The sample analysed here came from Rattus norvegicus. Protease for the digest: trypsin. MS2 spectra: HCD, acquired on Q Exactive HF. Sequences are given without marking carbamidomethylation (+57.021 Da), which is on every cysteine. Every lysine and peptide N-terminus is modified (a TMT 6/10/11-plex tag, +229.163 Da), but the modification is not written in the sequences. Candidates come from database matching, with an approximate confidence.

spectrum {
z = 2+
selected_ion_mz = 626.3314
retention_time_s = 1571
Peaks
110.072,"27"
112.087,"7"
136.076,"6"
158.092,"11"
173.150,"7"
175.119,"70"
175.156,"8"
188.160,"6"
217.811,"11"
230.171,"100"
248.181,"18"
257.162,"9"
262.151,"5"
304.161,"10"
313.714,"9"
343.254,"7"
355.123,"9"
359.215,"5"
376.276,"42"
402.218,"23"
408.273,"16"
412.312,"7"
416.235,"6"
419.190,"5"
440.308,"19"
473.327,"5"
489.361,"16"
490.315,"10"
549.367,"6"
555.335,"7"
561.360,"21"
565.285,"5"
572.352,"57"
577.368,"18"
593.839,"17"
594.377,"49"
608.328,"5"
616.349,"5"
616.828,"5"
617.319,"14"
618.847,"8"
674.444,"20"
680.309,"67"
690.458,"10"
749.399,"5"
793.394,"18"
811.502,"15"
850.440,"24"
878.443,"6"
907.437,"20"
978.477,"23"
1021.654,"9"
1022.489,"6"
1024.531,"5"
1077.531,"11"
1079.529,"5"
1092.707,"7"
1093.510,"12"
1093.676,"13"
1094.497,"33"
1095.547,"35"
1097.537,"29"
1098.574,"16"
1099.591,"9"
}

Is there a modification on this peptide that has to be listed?
No, there is none to report.

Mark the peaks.
175.119 y1+ | 572.352 y5+ | 850.440 y7+ | 402.218 b2+ | 565.285 b3+ | 680.309 b4+ | 793.394 b5+ | 907.437 b6+ | 978.477 b7+ | 158.092 y1-NH3+ | 257.162 y2-NH3+ | 112.087 imm. R-NH3 | 136.076 imm. Y | 230.171 cleaved tag

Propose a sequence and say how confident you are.
GDYDLNAVR
Certainty: 99%

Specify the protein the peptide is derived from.
Transcription factor p65 (Rela, Q7TQN4), residues 150 to 158.

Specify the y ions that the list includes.
y1, y5 and y7.